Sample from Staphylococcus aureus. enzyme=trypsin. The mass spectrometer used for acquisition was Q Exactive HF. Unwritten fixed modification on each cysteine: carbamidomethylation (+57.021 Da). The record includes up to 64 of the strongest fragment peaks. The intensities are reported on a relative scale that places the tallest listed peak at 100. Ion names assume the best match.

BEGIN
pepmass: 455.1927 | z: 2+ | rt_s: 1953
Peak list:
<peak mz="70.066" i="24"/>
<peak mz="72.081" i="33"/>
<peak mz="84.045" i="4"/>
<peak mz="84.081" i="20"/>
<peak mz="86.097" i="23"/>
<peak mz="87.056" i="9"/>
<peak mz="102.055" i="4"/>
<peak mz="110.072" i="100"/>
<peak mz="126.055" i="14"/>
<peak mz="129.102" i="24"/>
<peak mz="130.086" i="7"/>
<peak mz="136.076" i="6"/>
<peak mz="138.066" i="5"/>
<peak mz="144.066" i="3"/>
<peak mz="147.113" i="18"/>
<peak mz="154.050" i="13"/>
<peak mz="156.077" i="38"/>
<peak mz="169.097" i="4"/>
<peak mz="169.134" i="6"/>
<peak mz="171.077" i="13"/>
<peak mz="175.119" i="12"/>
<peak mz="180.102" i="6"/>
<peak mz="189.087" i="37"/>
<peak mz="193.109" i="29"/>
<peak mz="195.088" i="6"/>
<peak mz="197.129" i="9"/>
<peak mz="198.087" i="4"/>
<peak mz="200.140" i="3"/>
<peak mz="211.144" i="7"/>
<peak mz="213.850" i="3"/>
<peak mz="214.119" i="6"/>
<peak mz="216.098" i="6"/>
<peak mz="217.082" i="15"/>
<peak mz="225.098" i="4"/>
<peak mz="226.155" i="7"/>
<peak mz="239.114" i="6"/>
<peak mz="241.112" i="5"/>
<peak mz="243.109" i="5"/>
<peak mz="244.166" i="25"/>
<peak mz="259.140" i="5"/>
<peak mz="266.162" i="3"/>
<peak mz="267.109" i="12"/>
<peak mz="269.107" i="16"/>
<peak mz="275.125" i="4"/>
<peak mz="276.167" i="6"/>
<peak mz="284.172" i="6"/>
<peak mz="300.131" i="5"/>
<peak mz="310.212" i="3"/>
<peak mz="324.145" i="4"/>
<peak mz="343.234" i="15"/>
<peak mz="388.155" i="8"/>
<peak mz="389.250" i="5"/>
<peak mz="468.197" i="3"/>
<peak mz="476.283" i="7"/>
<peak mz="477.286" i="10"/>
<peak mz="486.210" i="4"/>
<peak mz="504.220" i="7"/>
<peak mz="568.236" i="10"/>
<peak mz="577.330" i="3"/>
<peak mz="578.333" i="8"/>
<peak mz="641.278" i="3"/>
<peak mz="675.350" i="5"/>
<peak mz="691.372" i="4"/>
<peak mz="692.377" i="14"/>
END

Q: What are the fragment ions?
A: 156.077 = y1 +H, 243.109 = y2 +S, 300.131 = y3 +G, 504.220 = y5 +GF, 641.278 = y6 +H, 269.107 = b2 +HM, 138.066 = y1-18, 225.098 = y2-18, 486.210 = y5-18, 388.155 = b3-18, 241.112 = a2, 110.072 = imm. H

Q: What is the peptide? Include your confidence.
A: HMHGFGSH [98%]